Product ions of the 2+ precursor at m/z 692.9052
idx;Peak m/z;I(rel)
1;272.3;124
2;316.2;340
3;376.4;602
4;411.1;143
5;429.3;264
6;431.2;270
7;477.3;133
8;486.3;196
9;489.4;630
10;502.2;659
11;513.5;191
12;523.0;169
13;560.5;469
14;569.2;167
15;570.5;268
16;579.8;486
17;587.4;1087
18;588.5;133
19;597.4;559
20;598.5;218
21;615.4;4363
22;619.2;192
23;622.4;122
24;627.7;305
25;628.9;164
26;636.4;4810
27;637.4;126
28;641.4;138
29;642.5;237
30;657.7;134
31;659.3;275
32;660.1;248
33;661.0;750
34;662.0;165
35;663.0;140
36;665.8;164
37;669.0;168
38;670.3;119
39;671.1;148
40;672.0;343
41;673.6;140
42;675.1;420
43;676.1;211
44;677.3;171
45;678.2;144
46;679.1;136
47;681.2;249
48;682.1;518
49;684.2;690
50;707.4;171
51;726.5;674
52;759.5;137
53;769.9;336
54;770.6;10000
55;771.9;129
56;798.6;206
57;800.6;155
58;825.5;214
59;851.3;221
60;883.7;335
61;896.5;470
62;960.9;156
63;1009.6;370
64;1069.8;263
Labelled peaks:
- y1, 376.4
- y2, 489.4
- y3, 560.5
- y5, 770.6
- y6, 883.7
- y8, 1069.8
- b2, 316.2
- b3, 431.2
- b4, 502.2
- b5, 615.4
- b7, 825.5
- b8, 896.5
- b9, 1009.6
- b5-H2O, 597.4
- a5, 587.4
- b5-H2O 13C, 598.5
ID: WEDAIPLALK[+229.1629] (confidence 99%)
Error: -0.5 ppm
Cleavages seen: 7 of 9
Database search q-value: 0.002
Observed mass: 1383.796 Da

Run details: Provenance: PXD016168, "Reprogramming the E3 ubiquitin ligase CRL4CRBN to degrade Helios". This sample is of Homo sapiens origin. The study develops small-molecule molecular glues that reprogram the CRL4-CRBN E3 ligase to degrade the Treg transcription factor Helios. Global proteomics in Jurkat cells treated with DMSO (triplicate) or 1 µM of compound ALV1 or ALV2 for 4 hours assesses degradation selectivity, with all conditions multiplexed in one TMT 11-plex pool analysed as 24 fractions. Sample details: run type: fraction series; strain: Jurkat; material: cells; health: T-cell acute lymphoblastic leukemia cell line; time: 4 hours; tmt channels: vehicle (DMSO) x3, ALV1 1 µM, ALV2 1 µM; fraction: 20. Enzyme used for proteolysis: trypsin. Tandem mass spectra were obtained on Orbitrap Fusion Lumos by means of CID fragmentation. Fragment masses are of low resolution, good to about 0.5 m/z.